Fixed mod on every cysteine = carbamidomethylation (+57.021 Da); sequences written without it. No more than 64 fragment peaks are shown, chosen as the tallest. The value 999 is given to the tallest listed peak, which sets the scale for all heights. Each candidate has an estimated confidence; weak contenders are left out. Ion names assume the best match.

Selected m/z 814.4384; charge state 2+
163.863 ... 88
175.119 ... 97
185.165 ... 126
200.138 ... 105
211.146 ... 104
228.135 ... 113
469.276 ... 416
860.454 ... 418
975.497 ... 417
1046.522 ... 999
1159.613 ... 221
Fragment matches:
y_1+ +R	175.12
y_9+	860.45
y_10+ +D	975.50
y_11+ +A	1046.52
y_12+ +I	1159.61
b_5+	469.28
NL-CO internal	200.14
NL internal	228.14
Putative peptide: AVANLIADGVTASNVGR (probable)
Chemical formula: C68H118N22O24; Monoisotopic mass: 1626.8689 Da; Mass error: -4.1 ppm; Bond coverage: 5 of 16; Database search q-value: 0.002; Precursor neutral mass: 1626.862 Da; Order not fixed by the main ion series: A1-L5, G9-G16

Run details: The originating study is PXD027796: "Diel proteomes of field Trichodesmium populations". Sample details: organism: Trichodesmium; material: colonies of mixed morphology; setting: open ocean surface, subtropical Atlantic; extract: SDS protein extract, tryptic digest. Digested with trypsin. What were the spectra measured on? Q Exactive HF.